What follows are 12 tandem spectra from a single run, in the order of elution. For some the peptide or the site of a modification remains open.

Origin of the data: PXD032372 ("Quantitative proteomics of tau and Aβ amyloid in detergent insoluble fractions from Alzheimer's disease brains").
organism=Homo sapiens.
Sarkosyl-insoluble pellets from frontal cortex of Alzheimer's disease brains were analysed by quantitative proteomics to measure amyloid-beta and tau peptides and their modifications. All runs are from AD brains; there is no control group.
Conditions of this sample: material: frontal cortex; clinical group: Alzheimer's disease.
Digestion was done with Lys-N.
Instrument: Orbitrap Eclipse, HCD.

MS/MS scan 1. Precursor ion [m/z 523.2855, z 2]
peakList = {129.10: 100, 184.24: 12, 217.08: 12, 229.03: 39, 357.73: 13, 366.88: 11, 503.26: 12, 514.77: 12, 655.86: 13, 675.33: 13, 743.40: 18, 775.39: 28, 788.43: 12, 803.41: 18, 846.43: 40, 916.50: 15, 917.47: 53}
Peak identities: none made
Sequence: none found
Observed mass: 1044.556 Da

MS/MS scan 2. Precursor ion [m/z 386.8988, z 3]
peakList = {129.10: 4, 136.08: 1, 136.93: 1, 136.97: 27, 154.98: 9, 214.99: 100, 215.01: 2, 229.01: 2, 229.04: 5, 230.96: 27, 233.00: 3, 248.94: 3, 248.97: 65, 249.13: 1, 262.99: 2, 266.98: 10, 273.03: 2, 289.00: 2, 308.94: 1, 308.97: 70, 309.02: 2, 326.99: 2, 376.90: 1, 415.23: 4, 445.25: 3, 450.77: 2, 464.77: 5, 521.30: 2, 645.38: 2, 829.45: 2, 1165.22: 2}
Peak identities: 129.10 = b2^2 +KK, 829.45 = b7, 415.23 = b7^2, 464.77 = b8^2 +V, 521.30 = b9^2 +L
Sequence: KKRATEDVLV (0.85); other (0.15)
Mass error: -1.9 ppm; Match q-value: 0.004; Protein's organism: Homo sapiens; Observed mass: 1157.675 Da

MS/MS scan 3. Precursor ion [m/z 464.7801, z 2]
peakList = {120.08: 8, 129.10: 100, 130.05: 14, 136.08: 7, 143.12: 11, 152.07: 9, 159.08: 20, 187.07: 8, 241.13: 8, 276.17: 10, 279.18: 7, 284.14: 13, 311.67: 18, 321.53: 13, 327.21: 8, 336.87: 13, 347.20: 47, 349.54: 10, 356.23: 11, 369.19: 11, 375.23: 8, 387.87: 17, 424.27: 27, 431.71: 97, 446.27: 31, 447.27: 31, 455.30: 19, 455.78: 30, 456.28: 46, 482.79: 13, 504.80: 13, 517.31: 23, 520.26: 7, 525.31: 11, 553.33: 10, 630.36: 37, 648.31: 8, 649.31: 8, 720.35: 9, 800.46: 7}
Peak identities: none made
Sequence: no peptide assigned
Observed mass: 927.546 Da

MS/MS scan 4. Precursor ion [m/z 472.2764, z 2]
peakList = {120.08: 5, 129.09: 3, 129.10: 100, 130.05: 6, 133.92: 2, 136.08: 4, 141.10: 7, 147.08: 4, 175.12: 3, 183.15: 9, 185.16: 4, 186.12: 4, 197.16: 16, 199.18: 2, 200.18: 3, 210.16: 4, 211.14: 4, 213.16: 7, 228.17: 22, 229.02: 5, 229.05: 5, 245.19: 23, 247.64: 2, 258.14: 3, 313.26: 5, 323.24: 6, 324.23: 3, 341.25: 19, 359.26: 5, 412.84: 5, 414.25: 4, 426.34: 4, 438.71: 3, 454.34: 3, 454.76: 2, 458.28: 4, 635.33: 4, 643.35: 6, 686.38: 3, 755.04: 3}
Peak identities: none made
Sequence: unassigned
Observed mass: 942.538 Da

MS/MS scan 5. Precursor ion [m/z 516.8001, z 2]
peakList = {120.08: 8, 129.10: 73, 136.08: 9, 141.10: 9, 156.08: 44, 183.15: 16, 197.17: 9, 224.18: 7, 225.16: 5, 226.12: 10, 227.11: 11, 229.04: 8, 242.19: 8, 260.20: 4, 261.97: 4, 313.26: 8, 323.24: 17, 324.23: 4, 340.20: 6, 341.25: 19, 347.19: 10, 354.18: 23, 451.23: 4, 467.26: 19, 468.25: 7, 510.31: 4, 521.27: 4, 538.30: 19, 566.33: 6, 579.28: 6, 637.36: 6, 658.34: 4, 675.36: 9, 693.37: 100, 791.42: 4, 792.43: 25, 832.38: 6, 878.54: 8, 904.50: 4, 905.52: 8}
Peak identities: 260.20 = y2 +LK, 791.42 = y7, 904.50 = y8 +L, 242.19 = b2 +KL, 129.10 = y1-H2O, 224.18 = b2-H2O, 225.16 = b2-NH3
Sequence: KLLTDSDLK (0.65); other (0.35)
Observed mass: 1031.586 Da
Likely interfering peptide: KLVPQQLAH (2+, m/z 517.31): 156.08 = y1, 227.11 = y2, 340.20 = y3, 341.25 = b3, 468.25 = y4, 693.37 = y6, 792.43 = y7, 878.54 = b8, 905.52 = y8

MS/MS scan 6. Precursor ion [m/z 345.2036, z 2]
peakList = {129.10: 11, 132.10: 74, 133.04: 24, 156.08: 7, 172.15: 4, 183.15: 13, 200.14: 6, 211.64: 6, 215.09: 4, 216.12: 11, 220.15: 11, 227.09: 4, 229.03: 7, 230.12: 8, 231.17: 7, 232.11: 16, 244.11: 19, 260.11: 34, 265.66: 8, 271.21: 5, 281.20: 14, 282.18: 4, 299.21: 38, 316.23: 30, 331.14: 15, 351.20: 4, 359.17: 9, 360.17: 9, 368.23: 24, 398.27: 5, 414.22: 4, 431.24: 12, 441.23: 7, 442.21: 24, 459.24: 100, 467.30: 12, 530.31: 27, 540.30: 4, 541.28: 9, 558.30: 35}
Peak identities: 132.10 = y1 +L, 200.14 = b2 +KA, 299.21 = b3 +V, 558.30 = b6 +AGM, 281.20 = b3-H2O, 282.18 = b3-NH3, 540.30 = b6-H2O, 541.28 = b6-NH3, 172.15 = a2, 271.21 = a3, 530.31 = a6, 260.11 = internal-AGM, 359.17 = internal-VAGM
Sequence: KAVAGML (0.30); KAGVMAL (0.15); other (0.55)
Observed mass: 688.393 Da

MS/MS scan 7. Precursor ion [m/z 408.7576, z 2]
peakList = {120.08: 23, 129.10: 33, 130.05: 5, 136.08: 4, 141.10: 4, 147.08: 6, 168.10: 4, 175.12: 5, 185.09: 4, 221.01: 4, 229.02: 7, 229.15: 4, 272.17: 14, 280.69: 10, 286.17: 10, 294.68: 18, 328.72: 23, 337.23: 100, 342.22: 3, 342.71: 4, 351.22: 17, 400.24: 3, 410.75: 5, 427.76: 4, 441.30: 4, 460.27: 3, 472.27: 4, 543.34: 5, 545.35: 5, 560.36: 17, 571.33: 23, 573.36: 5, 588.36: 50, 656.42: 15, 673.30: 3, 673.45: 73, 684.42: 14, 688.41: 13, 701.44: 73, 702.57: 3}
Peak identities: 229.15 = y2 +IP, 688.41 = y6, 342.22 = b3 +KGR, 441.30 = b4 +V, 588.36 = b5 +F, 294.68 = b5^2, 701.44 = b6 +I, 351.22 = b6^2, 571.33 = b5-NH3, 286.17 = b5-NH3^2, 684.42 = b6-NH3, 342.71 = b6-NH3^2, 560.36 = a5, 673.45 = a6, 400.24 = precursor-NH3^2, 120.08 = immonium F
Sequence: KGRVFIP (0.90)
Mass error: -1.4 ppm; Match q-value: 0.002; Protein's organism: Homo sapiens; Observed mass: 815.501 Da

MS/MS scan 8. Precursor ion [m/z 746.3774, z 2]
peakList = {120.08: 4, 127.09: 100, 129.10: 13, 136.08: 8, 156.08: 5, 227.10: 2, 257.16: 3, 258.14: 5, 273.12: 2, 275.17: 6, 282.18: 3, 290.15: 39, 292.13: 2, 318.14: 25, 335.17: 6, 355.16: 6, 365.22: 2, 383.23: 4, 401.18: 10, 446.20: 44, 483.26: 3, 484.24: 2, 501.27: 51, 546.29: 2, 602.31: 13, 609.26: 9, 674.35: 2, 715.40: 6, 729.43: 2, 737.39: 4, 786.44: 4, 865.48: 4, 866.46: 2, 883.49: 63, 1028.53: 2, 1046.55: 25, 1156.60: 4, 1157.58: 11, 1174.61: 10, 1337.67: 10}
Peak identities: 602.31 = b6, 715.40 = b7 +L, 129.10 = y1-H2O, 227.10 = b2-NH3
Sequence: KDLTSGLGENAC[Carbamidomethyl]VK (0.40); other (0.60)
Observed mass: 1490.740 Da

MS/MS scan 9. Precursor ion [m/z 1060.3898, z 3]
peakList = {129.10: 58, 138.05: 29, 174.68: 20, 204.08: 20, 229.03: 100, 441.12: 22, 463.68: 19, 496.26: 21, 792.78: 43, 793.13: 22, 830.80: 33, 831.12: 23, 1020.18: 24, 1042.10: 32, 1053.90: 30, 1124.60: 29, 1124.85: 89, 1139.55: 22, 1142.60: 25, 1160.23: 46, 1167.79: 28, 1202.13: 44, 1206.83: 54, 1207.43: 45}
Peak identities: none made
Sequence: no peptide assigned
Observed mass: 3178.148 Da

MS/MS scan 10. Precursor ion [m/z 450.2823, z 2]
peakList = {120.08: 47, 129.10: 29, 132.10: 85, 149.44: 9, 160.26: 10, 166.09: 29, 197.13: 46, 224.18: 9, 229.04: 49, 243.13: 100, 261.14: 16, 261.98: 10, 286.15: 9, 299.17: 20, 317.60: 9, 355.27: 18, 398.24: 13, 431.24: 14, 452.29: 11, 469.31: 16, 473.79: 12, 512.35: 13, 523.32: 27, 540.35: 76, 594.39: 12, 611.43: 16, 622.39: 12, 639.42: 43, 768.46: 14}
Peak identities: 132.10 = y1 +L, 261.14 = y2 +E, 431.24 = y4 +AV, 355.27 = b3 +KLI, 469.31 = b4 +N, 540.35 = b5 +A, 639.42 = b6 +V, 768.46 = b7 +E, 243.13 = y2-H2O, 224.18 = b2-H2O, 452.29 = b4-NH3, 523.32 = b5-NH3, 622.39 = b6-NH3, 512.35 = a5, 611.43 = a6, 299.17 = internal-INA
Sequence: KLINAVEL (0.95)
Mass error: +1.4 ppm; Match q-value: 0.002; Protein's organism: Homo sapiens; Observed mass: 898.550 Da

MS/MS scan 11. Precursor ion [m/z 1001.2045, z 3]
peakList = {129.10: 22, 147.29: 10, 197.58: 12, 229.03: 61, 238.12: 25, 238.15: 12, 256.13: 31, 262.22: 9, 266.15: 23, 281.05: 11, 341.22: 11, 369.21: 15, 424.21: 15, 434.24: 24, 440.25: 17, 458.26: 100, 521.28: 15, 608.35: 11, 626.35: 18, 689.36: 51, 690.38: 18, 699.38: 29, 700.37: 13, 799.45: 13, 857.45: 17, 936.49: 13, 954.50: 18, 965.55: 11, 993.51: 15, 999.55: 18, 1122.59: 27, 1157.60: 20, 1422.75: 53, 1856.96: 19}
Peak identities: 458.26 = y5, 626.35 = y7 +PA, 700.37 = b8, 999.55 = b11 +VTV, 1157.60 = b13 +TG, 1422.75 = b16 +PPA, 440.25 = y5-H2O, 238.12 = internal-TGP-H2O, 256.13 = internal-TGP, 266.15 = internal-PPA, 369.21 = internal-PGTL, 424.21 = internal-PAPSA, 434.24 = internal-PAPPA
Sequence: KEAGGGVTVTVTGPPAPPAPAPPAPSAPAPGTLA (0.60); other (0.40)
Observed mass: 3000.592 Da

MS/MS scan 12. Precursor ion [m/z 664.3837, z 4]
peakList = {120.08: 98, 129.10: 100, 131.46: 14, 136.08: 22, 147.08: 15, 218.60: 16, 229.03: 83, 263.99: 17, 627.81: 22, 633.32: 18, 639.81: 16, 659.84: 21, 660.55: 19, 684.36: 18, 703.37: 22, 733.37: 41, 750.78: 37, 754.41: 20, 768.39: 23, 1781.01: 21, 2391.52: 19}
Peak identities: none made
Sequence: no peptide assigned
Observed mass: 2653.506 Da